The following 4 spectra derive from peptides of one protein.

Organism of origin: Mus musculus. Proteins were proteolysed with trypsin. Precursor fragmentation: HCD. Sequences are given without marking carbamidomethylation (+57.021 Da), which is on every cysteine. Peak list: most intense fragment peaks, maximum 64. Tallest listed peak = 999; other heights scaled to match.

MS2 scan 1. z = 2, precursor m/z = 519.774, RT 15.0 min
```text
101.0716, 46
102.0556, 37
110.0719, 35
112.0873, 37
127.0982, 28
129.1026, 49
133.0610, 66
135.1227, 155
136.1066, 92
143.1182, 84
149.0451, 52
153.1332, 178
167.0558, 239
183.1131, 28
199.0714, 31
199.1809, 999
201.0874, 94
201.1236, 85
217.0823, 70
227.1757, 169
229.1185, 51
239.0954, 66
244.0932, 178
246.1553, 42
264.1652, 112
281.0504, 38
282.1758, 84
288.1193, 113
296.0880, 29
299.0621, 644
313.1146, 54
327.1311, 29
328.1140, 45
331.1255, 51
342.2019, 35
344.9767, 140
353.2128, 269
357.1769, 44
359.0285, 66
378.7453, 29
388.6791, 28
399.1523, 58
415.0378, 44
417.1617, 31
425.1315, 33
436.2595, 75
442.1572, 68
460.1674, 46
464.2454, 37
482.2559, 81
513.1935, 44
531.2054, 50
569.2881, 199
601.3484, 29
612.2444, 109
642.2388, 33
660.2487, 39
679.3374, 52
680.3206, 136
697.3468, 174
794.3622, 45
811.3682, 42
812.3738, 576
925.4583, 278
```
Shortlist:
  ILDQSEAEK[+6.0201]	99%
Labelled peaks:
- y1 +K[+6.0201], 153.1332
- y2 +E, 282.1758
- y3 +A, 353.2128
- y4 +E, 482.2559
- y5 +S, 569.2881
- y6 +Q, 697.3468
- y7 +D, 812.3738
- y8 +L, 925.4583
- b2 +IL, 227.1757
- b3 +D, 342.2019
- y1-H2O, 135.1227
- y1-NH3, 136.1066
- y2-H2O, 264.1652
- y4-H2O, 464.2454
- y6-H2O, 679.3374
- y6-NH3, 680.3206
- y7-H2O, 794.3622
- a2, 199.1809
- SE-H2O internal, 199.0714
- EA internal, 201.0874
- LD-CO internal, 201.1236
- SE internal, 217.0823
- LD internal, 229.1185
- DQ internal, 244.0932
- SEA internal, 288.1193
- DQS-H2O internal, 313.1146
- DQS internal, 331.1255
- LDQ internal, 357.1769
- SEAE internal, 417.1617
- DQSE internal, 460.1674
- immonium Q, 101.0716
- immonium E, 102.0556

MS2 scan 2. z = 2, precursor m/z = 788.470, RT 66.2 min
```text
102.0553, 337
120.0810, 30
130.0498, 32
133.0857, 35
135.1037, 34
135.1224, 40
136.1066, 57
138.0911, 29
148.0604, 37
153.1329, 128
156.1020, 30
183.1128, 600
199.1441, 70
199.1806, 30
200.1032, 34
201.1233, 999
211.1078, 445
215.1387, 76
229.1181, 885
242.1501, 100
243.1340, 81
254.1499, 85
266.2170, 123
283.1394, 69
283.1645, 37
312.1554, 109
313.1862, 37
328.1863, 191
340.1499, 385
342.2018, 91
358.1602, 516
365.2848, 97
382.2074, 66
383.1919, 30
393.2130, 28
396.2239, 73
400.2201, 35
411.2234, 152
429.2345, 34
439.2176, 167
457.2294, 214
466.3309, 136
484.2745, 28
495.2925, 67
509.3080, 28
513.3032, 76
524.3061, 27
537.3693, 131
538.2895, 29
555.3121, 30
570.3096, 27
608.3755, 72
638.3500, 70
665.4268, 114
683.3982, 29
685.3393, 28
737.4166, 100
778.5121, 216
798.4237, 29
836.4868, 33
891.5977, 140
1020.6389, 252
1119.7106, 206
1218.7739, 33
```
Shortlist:
  EVEVVEIIQATVIK[+6.0201]	99%
Labelled peaks:
- y1 +K[+6.0201], 153.1329
- y2 +I, 266.2170
- y3 +V, 365.2848
- y4 +T, 466.3309
- y5 +A, 537.3693
- y6 +Q, 665.4268
- y7 +I, 778.5121
- y8 +I, 891.5977
- y9 +E, 1020.6389
- y10 +V, 1119.7106
- y11 +V, 1218.7739
- b2 +EV, 229.1181
- b3 +E, 358.1602
- b4 +V, 457.2294
- b6 +VE, 685.3393
- b7 +I, 798.4237
- y1-H2O, 135.1224
- y1-NH3, 136.1066
- b2-H2O, 211.1078
- b3-H2O, 340.1499
- b4-H2O, 439.2176
- b5-H2O, 538.2895
- a1, 102.0553
- a2, 201.1233
- a4, 429.2345
- VV internal, 199.1441
- QA internal, 200.1032
- EI-CO internal, 215.1387
- IQ internal, 242.1501
- EI internal, 243.1340
- IQA internal, 313.1862
- VEV internal, 328.1863
- VEI internal, 342.2018
- QATV internal, 400.2201
- EIIQ internal, 484.2745

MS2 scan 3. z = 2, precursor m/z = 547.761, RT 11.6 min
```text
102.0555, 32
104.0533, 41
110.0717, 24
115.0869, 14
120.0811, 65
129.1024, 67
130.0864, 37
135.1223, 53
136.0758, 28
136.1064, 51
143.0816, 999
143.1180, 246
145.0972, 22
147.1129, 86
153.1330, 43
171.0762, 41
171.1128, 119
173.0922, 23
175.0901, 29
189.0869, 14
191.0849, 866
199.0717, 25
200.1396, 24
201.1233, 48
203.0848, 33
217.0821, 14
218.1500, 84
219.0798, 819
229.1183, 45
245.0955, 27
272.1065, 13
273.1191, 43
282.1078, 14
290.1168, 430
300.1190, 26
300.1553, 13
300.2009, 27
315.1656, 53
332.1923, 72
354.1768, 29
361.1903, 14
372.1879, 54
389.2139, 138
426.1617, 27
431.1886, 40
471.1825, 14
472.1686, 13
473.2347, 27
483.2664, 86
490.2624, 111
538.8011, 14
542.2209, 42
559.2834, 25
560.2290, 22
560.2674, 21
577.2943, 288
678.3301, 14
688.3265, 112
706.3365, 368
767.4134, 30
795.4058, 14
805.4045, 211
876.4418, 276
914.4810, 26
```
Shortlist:
  SMAVESTGNAK	99%
Labelled peaks:
- y1 +K, 147.1129
- y2 +A, 218.1500
- y3 +N, 332.1923
- y4 +G, 389.2139
- y5 +T, 490.2624
- y6 +S, 577.2943
- y7 +E, 706.3365
- y8 +V, 805.4045
- y9 +A, 876.4418
- b2 +SM, 219.0798
- b3 +A, 290.1168
- y1-H2O, 129.1024
- y1-NH3, 130.0864
- y2-H2O, 200.1396
- y2-NH3, 201.1233
- y3-NH3, 315.1656
- y4-NH3, 372.1879
- y5-NH3, 473.2347
- y6-H2O, 559.2834
- y6-NH3, 560.2674
- y7-H2O, 688.3265
- b3-H2O, 272.1065
- a2, 191.0849
- AV-CO internal, 143.1180
- ST-H2O internal, 171.0762
- AV internal, 171.1128
- MA-CO internal, 175.0901
- ST internal, 189.0869
- ES-H2O internal, 199.0717
- MA internal, 203.0848
- ES internal, 217.0821
- VE internal, 229.1183
- TGN internal, 273.1191
- AVE internal, 300.1553
- immonium E, 102.0555
- immonium M, 104.0533

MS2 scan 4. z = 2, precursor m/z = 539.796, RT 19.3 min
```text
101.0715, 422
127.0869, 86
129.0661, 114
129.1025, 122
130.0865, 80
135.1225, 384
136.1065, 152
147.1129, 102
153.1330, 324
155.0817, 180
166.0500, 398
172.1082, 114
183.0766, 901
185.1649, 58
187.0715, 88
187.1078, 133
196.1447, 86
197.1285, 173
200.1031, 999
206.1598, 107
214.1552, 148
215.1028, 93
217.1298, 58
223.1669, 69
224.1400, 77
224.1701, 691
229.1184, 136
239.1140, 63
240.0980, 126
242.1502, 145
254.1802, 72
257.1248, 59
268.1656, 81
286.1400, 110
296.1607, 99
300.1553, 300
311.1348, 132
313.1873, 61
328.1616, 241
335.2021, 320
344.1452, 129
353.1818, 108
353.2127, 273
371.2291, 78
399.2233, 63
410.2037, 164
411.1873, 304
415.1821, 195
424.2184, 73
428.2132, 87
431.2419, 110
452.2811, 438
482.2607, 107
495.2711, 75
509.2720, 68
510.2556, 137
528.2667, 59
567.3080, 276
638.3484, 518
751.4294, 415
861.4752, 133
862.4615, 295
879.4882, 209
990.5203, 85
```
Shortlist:
  AQQLADVEAK[+6.0201]	99%
Labelled peaks:
- y1 +K[+6.0201], 153.1330
- y2 +A, 224.1701
- y3 +E, 353.2127
- y4 +V, 452.2811
- y5 +D, 567.3080
- y6 +A, 638.3484
- y7 +L, 751.4294
- y8 +Q, 879.4882
- b2 +AQ, 200.1031
- b3 +Q, 328.1616
- y1-H2O, 135.1225
- y1-NH3, 136.1065
- y2-H2O, 206.1598
- y3-H2O, 335.2021
- y8-H2O, 861.4752
- y8-NH3, 862.4615
- y8-H2O++, 431.2419
- y9-NH3, 990.5203
- y9-H2O++, 495.2711
- b2-NH3, 183.0766
- b3-NH3, 311.1348
- b4-NH3, 424.2184
- a2, 172.1082
- AD internal, 187.0715
- DV-CO internal, 187.1078
- QL-CO internal, 214.1552
- DV internal, 215.1028
- VE internal, 229.1184
- QL internal, 242.1502
- QQ internal, 257.1248
- ADV internal, 286.1400
- LAD internal, 300.1553
- QLA internal, 313.1873
- DVE internal, 344.1452
- LADV internal, 399.2233
- ADVE internal, 415.1821
- QLAD internal, 428.2132
- immonium Q, 101.0715

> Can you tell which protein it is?
Major vault protein (Mvp, Q9EQK5).

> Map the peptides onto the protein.
EVEVVEIIQATVIK (156-169), ILDQSEAEK (693-701), SMAVESTGNAK (713-723), AQQLADVEAK (784-793).

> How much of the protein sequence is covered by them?
That is 44 of 861 residues, so 5%.